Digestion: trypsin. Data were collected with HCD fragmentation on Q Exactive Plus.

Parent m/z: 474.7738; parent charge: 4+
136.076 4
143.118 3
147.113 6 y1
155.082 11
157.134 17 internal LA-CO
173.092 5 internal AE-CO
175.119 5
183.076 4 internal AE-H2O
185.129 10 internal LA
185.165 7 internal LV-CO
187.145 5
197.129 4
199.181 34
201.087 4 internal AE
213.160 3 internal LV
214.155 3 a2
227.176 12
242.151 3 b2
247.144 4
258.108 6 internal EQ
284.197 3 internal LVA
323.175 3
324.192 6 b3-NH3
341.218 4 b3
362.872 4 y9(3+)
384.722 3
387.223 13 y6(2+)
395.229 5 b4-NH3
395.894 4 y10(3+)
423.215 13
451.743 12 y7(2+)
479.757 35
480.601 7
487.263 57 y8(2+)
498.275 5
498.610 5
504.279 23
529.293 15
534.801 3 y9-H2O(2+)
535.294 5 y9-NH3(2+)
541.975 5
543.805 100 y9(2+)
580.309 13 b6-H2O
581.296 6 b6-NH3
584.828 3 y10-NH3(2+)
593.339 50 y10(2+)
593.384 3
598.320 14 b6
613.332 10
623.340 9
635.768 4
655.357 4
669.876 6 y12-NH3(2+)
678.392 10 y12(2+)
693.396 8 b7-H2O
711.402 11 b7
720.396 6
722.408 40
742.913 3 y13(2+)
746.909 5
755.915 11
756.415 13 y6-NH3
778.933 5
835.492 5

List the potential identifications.
QLVAEGLVLAEQRGERK (confidence 0.99)